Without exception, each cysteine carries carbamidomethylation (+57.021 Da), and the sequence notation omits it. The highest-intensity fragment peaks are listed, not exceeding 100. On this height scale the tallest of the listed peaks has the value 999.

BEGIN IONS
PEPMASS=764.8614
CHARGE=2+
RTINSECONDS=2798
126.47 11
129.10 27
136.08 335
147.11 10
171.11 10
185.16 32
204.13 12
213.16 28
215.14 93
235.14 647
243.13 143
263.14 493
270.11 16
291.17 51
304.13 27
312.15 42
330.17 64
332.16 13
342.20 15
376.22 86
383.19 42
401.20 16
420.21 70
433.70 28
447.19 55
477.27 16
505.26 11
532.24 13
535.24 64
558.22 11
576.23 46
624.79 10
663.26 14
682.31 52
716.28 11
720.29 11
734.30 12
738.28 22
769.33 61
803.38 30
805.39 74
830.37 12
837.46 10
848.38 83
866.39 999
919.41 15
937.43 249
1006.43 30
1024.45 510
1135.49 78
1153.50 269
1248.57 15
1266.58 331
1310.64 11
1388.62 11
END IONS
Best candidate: YVLESAPSFDESGK
Probability: 0.99
Precursor error: -0.7 ppm; Bonds covered: 12 of 13
Interpreted peaks: y1-H2O 129.10, Y immonium 136.08, y1 147.11, VL-CO internal 185.16, y2 204.13, VL internal 213.16, LE-CO internal 215.14, a2 235.14, LE internal 243.13, b2 263.14, y3 291.17, LES-H2O internal 312.15, LES internal 330.17, PSF internal 332.16, VLE internal 342.20, b3 376.22, LESA internal 401.20, y4 420.21, y8^2+ 433.70, PSFD internal 447.19, a4 477.27, b4 505.26, y5 535.24, PSFDE internal 576.23, y12-H2O^2+ 624.79, PSFDES internal 663.26, y6 682.31, y7 769.33, y8-H2O 848.38, y8 866.39, y9-H2O 919.41, y9 937.43, y10 1024.45, y11-H2O 1135.49, y11 1153.50, y12-H2O 1248.57, y12 1266.58

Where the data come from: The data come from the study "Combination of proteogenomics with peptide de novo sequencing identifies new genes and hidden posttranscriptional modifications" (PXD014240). The material is from Sordaria macrospora. Experimental condition: strain: R19027 (wild type); genotype: wild type; genome: PRJNA391581; material: mycelium; time: 7 days; medium: BMM liquid medium; method: trypsin digestion, pH 8. Protease used: trypsin.